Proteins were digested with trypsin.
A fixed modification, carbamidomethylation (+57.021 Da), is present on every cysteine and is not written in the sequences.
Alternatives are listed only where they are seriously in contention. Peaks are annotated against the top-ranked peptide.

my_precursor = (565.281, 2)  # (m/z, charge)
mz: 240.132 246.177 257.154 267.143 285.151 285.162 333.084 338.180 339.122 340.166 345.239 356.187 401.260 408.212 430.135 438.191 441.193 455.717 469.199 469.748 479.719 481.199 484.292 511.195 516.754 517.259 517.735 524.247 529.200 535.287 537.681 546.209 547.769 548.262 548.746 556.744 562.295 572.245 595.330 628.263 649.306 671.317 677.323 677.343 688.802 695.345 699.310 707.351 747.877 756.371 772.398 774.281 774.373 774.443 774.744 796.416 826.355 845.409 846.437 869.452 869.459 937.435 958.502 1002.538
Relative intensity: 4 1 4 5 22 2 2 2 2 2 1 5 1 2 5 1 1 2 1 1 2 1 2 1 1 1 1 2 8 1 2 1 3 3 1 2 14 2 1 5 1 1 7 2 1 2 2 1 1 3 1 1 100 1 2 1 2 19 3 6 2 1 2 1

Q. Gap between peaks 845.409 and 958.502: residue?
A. Spacing 113.093 -> leucine or isoleucine (L/I), residue mass 113.084.

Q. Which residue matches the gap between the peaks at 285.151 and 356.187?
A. That is a gap of 71.036, so it matches alanine (A) (residue mass 71.037).

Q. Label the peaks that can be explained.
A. [(246.177, "y(2)"), (257.154, "a(3)"), (267.143, "b(3)-H2O"), (285.151, "b(3)"), (333.084, "internal DGC"), (338.180, "b(4)-H2O"), (345.239, "y(3)"), (356.187, "b(4)"), (430.135, "internal PDGC"), (529.200, "internal PDGCV"), (562.295, "y(5)"), (677.323, "y(6)"), (756.371, "y(7)-H2O"), (774.373, "y(7)"), (845.409, "y(8)"), (958.502, "y(9)")]

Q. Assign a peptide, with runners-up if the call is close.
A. GNLAPDGCVVK (99%)

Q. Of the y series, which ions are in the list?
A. y2, y3, y5, y6, y7, y8 and y9.

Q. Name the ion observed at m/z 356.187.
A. The m/z 356.187 peak is b(4), meaning the first 4 residues (GNLA), charge 1+.

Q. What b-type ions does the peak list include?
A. b3 and b4.

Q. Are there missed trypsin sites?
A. Zero missed sites.